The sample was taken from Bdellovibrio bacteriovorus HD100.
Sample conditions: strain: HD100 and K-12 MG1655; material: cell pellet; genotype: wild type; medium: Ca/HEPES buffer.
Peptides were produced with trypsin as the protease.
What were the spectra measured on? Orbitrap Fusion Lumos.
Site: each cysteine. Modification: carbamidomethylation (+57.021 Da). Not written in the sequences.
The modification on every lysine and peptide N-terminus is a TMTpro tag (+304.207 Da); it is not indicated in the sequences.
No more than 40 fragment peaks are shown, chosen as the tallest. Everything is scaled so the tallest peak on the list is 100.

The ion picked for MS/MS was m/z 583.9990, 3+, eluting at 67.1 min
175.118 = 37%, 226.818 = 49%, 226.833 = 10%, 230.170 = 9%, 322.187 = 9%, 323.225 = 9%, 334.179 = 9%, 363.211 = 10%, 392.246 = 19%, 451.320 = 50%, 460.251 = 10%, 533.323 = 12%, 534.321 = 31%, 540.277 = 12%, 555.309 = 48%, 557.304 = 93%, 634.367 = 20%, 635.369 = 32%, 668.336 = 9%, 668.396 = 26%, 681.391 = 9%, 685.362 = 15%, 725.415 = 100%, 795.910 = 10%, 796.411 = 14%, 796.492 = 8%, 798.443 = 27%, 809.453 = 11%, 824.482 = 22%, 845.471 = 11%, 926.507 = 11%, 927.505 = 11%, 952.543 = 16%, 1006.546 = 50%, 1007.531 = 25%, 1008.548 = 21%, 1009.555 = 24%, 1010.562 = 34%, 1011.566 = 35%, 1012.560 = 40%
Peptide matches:
1. SYIGVQIQPGLDR - 0.99
Mods: only the fixed ones
Chemical formula: C72[13C]7H129N19[15N]2O23
Intensity explained: 52%
Protein match: ABC-type organic solvent transporter, solute-binding periplasmic protein (Bd3120, Q6MIN3)
Protein positions: 299-311
Observed mass: 1748.975 Da
Labelled peaks:
175.118 = 37% y1, 226.818 = 49% ?, 226.833 = 10% ?, 230.170 = 9% ?, 322.187 = 9% ?, 323.225 = 9% ?, 334.179 = 9% y6-H2O(2+), 363.211 = 10% ?, 392.246 = 19% b1, 451.320 = 50% ?, 460.251 = 10% y4, 533.323 = 12% ?, 534.321 = 31% ?, 540.277 = 12% y5-NH3, 555.309 = 48% b2, 557.304 = 93% y5, 634.367 = 20% ?, 635.369 = 32% ?, 668.336 = 9% y6-NH3, 668.396 = 26% b3, 681.391 = 9% ?, 685.362 = 15% y6, 725.415 = 100% b4, 795.910 = 10% ?, 796.411 = 14% ?, 796.492 = 8% a5, 798.443 = 27% y7, 809.453 = 11% ?, 824.482 = 22% b5, 845.471 = 11% ?, 926.507 = 11% y8, 927.505 = 11% y8 M+1, 952.543 = 16% b6, 1006.546 = 50% ?, 1007.531 = 25% ?, 1008.548 = 21% y9-NH3, 1009.555 = 24% y9-NH3 M+1, 1010.562 = 34% ?, 1011.566 = 35% ?, 1012.560 = 40% ?